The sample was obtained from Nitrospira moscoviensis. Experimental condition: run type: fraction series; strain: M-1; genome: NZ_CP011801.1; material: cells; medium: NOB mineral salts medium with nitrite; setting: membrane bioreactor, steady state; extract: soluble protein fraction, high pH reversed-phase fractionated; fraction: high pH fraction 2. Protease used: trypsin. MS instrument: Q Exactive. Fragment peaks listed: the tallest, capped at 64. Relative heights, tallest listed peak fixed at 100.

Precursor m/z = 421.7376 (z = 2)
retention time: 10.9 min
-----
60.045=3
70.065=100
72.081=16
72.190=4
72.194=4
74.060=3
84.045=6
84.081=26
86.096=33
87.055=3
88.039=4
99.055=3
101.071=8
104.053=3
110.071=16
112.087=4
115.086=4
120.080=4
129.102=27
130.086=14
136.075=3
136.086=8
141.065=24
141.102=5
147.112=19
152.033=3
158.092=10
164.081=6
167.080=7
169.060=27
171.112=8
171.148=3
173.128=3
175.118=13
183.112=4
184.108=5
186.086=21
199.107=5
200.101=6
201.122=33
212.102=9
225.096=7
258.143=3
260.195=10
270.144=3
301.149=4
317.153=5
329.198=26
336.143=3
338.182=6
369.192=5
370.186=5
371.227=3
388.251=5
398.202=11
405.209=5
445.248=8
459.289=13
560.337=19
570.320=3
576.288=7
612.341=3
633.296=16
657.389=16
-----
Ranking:
#1 ANPTAQLK, probability 0.99
Precursor error: -6.1 ppm
Bond coverage: 6 of 7
Taxon: Nitrospira moscoviensis
Measured neutral mass: 841.461 Da
Matched peaks: P immonium = 70.065, T immonium = 74.060, Q-NH3 immonium = 84.045, K-NH3 immonium = 84.081, L/I immonium = 86.096, N immonium = 87.055, Q immonium = 101.071, y(1)-H2O+ = 129.102, y(1)-NH3+ = 130.086, y(1)+ = 147.112, a(2)+ = 158.092, b(2)-NH3+ = 169.060, internal-PT-CO = 171.112, internal-NP-CO = 184.108, b(2)+ = 186.086, internal-PT = 199.107, internal-AQ = 200.101, internal-NP = 212.102, y(2)+ = 260.195, internal-PTA = 270.144, internal-TAQ = 301.149, y(6)++ = 329.198, y(3)-NH3+ = 371.227, y(3)+ = 388.251, internal-PTAQ = 398.202, y(4)+ = 459.289, y(5)+ = 560.337, y(6)+ = 657.389